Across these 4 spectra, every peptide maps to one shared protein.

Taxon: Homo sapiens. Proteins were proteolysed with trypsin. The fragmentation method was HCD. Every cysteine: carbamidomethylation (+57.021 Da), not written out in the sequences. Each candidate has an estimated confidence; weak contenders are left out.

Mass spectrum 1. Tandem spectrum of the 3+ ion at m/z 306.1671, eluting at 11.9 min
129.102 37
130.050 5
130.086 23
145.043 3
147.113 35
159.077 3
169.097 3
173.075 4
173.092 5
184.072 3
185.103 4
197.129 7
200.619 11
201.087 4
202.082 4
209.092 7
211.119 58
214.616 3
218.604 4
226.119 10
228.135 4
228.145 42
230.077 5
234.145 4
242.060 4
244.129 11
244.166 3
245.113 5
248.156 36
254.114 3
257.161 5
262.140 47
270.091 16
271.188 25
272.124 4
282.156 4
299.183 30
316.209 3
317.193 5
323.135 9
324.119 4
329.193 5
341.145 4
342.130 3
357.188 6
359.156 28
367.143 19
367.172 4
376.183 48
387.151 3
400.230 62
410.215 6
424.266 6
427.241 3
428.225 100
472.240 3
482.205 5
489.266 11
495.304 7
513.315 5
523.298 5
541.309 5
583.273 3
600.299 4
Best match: ARAELNDK
Match confidence: confident
Annotation: 129.10 is y1-H2O, 130.09 is y1-NH3, 147.11 is y1, 173.09 is internal AE-CO, 201.09 is internal AE, 202.08 is internal ND-CO, 211.12 is b2-NH3, 214.62 is b4++, 228.14 is internal LN, 228.15 is b2, 230.08 is internal ND, 244.13 is y2-H2O, 245.11 is y2-NH3, 262.14 is y2, 271.19 is a3, 282.16 is b3-NH3, 299.18 is b3, 357.19 is internal RAE, 359.16 is y3-NH3, 376.18 is y3, 400.23 is a4, 410.22 is b4-H2O, 428.23 is b4, 472.24 is y4-NH3, 489.27 is y4, 513.32 is a5, 523.30 is b5-H2O, 541.31 is b5, 600.30 is y5-H2O

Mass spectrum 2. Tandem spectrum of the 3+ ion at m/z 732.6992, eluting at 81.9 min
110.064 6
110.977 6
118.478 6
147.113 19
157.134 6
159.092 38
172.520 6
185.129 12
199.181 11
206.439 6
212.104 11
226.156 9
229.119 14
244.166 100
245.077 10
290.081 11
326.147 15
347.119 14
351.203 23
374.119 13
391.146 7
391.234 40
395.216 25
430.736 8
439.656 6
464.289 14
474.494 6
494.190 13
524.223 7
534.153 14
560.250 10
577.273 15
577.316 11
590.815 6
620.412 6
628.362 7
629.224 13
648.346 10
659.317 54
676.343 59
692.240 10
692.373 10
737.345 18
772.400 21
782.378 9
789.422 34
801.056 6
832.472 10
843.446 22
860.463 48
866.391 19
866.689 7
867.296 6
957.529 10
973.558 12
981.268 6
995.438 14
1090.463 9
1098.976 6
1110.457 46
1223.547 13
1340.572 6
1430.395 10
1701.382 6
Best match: PNNPPGVLALLDEECWFPK
Match confidence: confident
Annotation: 147.11 is y1, 157.13 is internal LA-CO, 159.09 is imm. W, 185.13 is internal LA, 212.10 is b2, 226.16 is y2-H2O, 229.12 is internal LD, 244.17 is y2, 245.08 is internal DE, 290.08 is internal EC, 326.15 is b3, 347.12 is internal CW, 351.20 is internal PPGV, 374.12 is internal DEE, 391.23 is y3, 464.29 is internal PPGVL, 494.19 is internal CWF, 534.15 is internal DEEC, 560.25 is b6-NH3, 577.27 is b6, 577.32 is y4, 648.35 is a7, 659.32 is b7-NH3, 676.34 is b7, 737.35 is y5, 772.40 is b8-NH3, 789.42 is b8, 832.47 is a9, 843.45 is b9-NH3, 860.46 is b9, 866.39 is y6, 973.56 is b10, 995.44 is y7, 1110.46 is y8, 1223.55 is y9

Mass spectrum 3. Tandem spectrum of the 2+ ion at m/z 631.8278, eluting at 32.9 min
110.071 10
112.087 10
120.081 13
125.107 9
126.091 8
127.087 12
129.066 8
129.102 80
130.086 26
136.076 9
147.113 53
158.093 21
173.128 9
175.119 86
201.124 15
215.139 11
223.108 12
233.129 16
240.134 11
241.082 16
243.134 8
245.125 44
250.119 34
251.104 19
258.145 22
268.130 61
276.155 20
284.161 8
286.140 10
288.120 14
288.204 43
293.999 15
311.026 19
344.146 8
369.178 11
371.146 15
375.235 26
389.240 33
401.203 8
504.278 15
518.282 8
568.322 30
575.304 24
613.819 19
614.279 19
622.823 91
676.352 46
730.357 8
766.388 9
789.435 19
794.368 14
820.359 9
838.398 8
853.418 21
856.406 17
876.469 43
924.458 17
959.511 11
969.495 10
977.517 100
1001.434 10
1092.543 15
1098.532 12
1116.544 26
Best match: (+42.01)-KDTSITGELEK
Match confidence: confident
Annotation: 129.10 is y1-H2O, 130.09 is y1-NH3, 147.11 is y1, 173.13 is internal SI-CO, 201.12 is internal SI, 215.14 is internal IT, 243.13 is internal EL, 258.15 is a2, 268.13 is b2-H2O, 276.16 is y2, 286.14 is b2, 288.12 is internal TGE, 369.18 is b3-H2O, 389.24 is y3, 401.20 is internal ITGE, 518.28 is y4, 575.30 is y5, 622.82 is prec-H2O++, 676.35 is y6, 789.44 is y7, 856.41 is b8-H2O, 876.47 is y8, 959.51 is y9-H2O, 969.50 is b9-H2O, 977.52 is y9, 1092.54 is y10, 1098.53 is b10-H2O, 1116.54 is b10

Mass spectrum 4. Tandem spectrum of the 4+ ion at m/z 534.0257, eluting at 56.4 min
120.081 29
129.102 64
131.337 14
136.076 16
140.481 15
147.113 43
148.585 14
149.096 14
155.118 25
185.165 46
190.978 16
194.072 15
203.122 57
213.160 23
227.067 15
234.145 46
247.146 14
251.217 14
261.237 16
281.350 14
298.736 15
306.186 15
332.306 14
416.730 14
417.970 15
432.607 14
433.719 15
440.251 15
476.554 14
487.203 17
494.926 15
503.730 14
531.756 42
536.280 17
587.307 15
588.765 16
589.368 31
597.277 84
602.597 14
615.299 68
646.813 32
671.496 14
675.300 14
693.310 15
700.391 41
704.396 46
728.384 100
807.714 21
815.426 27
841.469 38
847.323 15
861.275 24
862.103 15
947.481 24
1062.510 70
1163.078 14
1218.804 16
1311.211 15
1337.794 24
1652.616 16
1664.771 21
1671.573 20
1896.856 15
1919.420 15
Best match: KLEDEILVMDDQN(+0.98)NKLSK
Match confidence: probable
Annotation: 129.10 is y1-H2O, 147.11 is y1, 185.17 is internal LV-CO, 213.16 is internal LV, 234.15 is y2, 416.73 is y7++, 487.20 is internal LEDE, 531.76 is y9++, 587.31 is a5, 588.77 is y10-NH3++, 589.37 is y5, 597.28 is y10++, 615.30 is b5, 646.81 is y11++, 700.39 is a6, 704.40 is y6, 728.38 is b6, 815.43 is y7-NH3, 841.47 is b7, 947.48 is y8, 1062.51 is y9

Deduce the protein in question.
Myosin-11 (MYH11, P35749).